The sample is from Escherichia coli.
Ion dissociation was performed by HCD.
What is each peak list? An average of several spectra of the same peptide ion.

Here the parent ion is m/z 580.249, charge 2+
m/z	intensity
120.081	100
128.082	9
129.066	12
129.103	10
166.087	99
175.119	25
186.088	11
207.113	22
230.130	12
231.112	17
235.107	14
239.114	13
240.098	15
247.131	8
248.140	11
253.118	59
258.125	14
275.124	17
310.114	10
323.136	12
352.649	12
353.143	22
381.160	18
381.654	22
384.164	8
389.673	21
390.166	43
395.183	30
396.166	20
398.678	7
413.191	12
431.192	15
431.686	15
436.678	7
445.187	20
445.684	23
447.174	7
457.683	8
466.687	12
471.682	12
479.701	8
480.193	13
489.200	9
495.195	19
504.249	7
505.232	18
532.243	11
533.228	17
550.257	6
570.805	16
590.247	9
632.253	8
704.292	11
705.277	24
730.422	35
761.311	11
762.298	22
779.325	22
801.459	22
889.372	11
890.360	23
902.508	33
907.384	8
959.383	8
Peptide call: QFHHGDGQSF
ID confidence: very high
Modifications: none; Elemental formula: C51H66N16O16; Calculated mass: 1158.4843 Da; Explained intensity: 63%; Bond coverage: 5 of 9; Residues the ladder does not order: Q1-H3, G5-G7
Fragment annotation: immonium F 120.081 | y1 166.087 | internal GQ 186.088 | y2-H2O 235.107 | internal HH-CO 247.131 | a2 248.140 | y2 253.118 | b2-H2O 258.125 | internal HH 275.124 | internal HGD 310.114 | b6-H2O^2 352.649 | b6-NH3^2 353.143 | b7-H2O^2 381.160 | b7-NH3^2 381.654 | b7^2 390.166 | b3-H2O 395.183 | b3-NH3 396.166 | b3 413.191 | b8-H2O^2 445.187 | b8-NH3^2 445.684 | internal HHGD 447.174 | b9-NH3^2 489.200 | b4-H2O 532.243 | b4-NH3 533.228 | b4 550.257 | b5-NH3 590.247 | b6-H2O 704.292 | b6-NH3 705.277 | b7-H2O 761.311 | b7-NH3 762.298 | b7 779.325 | b8-H2O 889.372 | b8-NH3 890.360 | b8 907.384